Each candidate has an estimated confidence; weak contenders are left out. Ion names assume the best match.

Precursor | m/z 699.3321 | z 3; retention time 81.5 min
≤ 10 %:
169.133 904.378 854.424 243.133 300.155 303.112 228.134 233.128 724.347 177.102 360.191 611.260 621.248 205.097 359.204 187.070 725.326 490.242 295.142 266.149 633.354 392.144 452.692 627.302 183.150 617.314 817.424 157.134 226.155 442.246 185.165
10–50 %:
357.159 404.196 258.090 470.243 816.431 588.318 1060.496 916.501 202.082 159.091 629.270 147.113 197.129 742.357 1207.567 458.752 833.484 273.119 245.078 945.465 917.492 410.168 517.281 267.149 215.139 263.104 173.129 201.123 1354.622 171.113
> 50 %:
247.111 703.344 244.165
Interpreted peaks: 147.113 is y1 +K; 244.165 is y2 +P; 404.196 is y3 +C(+57.02); 517.281 is y4 +L; 588.318 is y5 +A; 703.344 is y6 +D; 816.431 is y7 +L; 945.465 is y8 +E; 1060.496 is y9 +D; 1207.567 is y10 +F; 202.082 is b2 +NS; 273.119 is b3 +A; 629.270 is b6 +PC(+57.02)V; 742.357 is b7 +I; 226.155 is y2-H2O; 611.260 is b6-H2O; 724.347 is b7-H2O; 725.326 is b7-NH3; 300.155 is internal LDA; 357.159 is internal PC(+57.02)V; 392.144 is internal FDE; 410.168 is internal FFD; 470.243 is internal PC(+57.02)VI; 617.314 is internal PC(+57.02)VIF
Peptide candidates:
1. NSAPC(+57.02)VIFFDELDALC(+57.02)PK [almost certain]
Modifications: carbamidomethylation on C5 and carbamidomethylation on C16
Formula: C93H142N22O29S2
Calculated monoisotopic mass: 2094.9754 Da
Precursor error: -0.5 ppm
Intensity explained: 49%
Bond coverage: 14 of 17
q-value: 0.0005
Source protein: AAA+ ATPase domain-containing protein (PSYICH_LOCUS7031, A0A9P0CTB0)
Taxon: Psylliodes chrysocephalus
Measured neutral mass: 2094.974 Da

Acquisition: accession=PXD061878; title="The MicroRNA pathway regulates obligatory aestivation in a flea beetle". Species: Psylliodes chrysocephalus. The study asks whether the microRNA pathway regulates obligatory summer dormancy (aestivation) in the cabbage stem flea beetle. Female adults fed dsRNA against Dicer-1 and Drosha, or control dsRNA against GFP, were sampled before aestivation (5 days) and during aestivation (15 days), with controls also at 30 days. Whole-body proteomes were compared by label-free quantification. Experimental condition: material: whole body, adult females (pool of 4). Protease for the digest: trypsin. The instrument was Q Exactive, and the fragmentation method was HCD.